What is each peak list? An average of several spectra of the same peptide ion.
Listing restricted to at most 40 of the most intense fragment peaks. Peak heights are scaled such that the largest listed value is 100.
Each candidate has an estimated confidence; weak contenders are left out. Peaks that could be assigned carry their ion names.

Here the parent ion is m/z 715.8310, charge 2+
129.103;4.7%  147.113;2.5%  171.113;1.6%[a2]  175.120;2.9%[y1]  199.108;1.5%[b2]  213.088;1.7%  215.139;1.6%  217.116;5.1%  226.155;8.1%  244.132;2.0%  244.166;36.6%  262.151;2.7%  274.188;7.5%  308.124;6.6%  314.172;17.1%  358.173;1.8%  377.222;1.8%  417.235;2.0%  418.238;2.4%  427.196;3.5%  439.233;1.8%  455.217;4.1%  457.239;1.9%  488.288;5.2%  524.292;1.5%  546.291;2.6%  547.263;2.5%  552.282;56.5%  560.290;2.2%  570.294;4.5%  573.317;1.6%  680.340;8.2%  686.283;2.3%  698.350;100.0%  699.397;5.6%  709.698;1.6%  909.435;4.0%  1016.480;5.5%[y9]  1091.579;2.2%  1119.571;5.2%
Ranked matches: {"TPDTPENDAAFPR": 0.90}
Modified residues: none; Chemical formula: C61H91N17O23; Monoisotopic mass: 1429.6474 Da; Matched intensity: 3%; Cleavages seen: 3 of 12; From protein: Transposase InsG for insertion sequence element IS4 (insG, P03835); Position in protein: 139-151

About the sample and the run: Material from Escherichia coli was analysed. Fragmentation = HCD.